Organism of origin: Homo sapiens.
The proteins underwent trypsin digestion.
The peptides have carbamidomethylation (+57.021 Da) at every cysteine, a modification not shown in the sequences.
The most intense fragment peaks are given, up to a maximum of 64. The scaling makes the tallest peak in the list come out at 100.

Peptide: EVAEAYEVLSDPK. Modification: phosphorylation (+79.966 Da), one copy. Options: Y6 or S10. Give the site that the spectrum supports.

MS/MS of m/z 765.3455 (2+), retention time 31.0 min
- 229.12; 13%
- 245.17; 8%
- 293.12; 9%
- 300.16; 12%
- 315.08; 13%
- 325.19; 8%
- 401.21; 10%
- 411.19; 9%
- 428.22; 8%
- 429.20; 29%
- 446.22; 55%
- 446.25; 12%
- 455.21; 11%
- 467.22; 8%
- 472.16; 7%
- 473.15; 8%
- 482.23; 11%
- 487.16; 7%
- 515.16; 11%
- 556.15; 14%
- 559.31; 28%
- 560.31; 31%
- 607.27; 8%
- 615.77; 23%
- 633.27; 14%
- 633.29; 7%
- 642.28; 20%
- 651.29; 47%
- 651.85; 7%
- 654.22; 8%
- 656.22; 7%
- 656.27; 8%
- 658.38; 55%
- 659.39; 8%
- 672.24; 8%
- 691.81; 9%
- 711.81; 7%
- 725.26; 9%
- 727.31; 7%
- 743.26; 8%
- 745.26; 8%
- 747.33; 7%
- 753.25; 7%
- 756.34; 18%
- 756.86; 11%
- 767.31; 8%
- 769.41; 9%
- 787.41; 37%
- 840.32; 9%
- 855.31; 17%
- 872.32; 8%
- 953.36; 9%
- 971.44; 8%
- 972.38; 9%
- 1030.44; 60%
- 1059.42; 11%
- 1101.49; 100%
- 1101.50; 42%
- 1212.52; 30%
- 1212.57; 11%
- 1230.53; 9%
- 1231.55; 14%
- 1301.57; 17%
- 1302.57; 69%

The modified residue is Y6: EVAEAY(ph)EVLSDPK. Y6 accounts for y4 at 446.22, y6 at 658.38 and y7 at 787.41, which S10 cannot do.

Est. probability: 99%
Peak identities:
mz,ion
446.22,y4
559.31,y5
658.38,y6
787.41,y7
1030.44,y8
1101.49,y9
1230.53,y10
615.77,y10(2+)
1301.57,y11
651.29,y11(2+)
300.16,b3
429.20,b4
743.26,b6
872.32,b7
428.22,y4-18
769.41,y7-18
1212.52,y10-18
642.28,y11-18(2+)
691.81,y12-18(2+)
411.19,b4-18
482.23,b5-18
725.26,b6-18
953.36,b8-18
756.34,precursor-18(2+)
315.08,internal AY(ph)
515.16,internal AEAY(ph)